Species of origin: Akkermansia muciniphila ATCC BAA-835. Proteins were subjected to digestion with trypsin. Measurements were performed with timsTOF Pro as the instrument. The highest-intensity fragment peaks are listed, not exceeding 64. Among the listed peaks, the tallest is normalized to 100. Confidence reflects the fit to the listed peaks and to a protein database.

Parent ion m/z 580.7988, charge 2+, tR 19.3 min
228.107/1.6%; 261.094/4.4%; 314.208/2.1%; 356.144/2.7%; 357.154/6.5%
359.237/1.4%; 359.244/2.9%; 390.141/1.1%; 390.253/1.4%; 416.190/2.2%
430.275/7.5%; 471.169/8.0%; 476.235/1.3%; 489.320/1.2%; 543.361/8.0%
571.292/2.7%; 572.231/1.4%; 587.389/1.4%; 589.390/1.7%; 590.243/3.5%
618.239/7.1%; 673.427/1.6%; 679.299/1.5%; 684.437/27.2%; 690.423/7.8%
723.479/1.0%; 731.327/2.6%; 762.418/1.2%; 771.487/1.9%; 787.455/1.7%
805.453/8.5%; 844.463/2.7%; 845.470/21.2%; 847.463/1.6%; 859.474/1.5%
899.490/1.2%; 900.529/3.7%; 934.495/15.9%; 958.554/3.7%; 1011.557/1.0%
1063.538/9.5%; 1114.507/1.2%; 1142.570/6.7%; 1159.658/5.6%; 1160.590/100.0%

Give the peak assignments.
y3+ (359.237), y4+ (430.275), y5+ (543.361), y6+ (690.423), y7+ (805.453), y8+ (934.495), y9+ (1063.538), b3+ (356.144), b4+ (471.169), b5+ (618.239), b6+ (731.327), a5+ (590.243), precursor+ (1160.590)

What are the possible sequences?
PEEDFIAALR
Probability: 99%

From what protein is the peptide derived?
Polyribonucleotide nucleotidyltransferase (pnp, B2UNA9), residues 196 to 205.

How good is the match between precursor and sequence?
The calculated m/z equals 580.8009; accordingly, the error equals -3.7 ppm.